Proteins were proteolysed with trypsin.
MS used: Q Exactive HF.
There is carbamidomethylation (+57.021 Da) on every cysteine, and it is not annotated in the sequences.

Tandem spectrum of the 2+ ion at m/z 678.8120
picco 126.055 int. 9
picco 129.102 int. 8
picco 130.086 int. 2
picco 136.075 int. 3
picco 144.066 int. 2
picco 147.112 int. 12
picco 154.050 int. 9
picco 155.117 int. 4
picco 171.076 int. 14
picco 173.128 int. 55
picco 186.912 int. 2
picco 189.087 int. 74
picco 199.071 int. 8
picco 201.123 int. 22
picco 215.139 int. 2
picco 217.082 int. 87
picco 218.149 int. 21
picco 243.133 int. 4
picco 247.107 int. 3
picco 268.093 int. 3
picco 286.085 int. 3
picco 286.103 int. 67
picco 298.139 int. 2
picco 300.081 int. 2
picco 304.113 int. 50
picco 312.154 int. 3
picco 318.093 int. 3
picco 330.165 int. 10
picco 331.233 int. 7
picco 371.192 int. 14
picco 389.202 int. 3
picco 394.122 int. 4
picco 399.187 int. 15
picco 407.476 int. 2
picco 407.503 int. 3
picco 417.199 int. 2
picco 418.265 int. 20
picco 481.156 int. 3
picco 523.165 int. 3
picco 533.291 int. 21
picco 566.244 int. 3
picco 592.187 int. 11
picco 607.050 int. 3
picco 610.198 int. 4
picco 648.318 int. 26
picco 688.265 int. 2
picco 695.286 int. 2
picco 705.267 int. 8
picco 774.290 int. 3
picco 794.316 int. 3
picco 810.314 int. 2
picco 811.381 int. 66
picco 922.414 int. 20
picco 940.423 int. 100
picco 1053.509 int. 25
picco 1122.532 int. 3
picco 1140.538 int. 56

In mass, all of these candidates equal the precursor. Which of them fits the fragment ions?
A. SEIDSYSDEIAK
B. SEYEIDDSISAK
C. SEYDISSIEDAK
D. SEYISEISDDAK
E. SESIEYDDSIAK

E, sequence SESIEYDDSIAK. Matched b and y ions per candidate: 7 for A, 5 for B, 5 for C, 5 for D and 13 for E.

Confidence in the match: very strong
What each peak is: 940.423 is y8 | 217.082 is b2 | 189.087 is a2 | 286.103 is b3-H2O | 811.381 is y7 | 1140.538 is y10 | 304.113 is b3 | 648.318 is y6 | 1053.509 is y9 | 201.123 is y2-NH3 | 218.149 is y2 | 533.291 is y5 | 418.265 is y4 | 922.414 is y8-H2O | 399.187 is b4-H2O | 147.112 is y1 | 330.165 is ESI internal | 199.071 is b2-H2O | 129.102 is y1-H2O | 331.233 is y3 | 243.133 is IE internal | 394.122 is YDD internal | 312.154 is ESI-H2O internal | 1122.532 is y10-H2O | 136.075 is imm Y | 481.156 is YDDS internal | 389.202 is a4 | 523.165 is EYDD internal | 318.093 is DDS internal | 130.086 is y1-NH3 | 300.081 is DDS-H2O internal | 215.139 is IE-CO internal | 417.199 is b4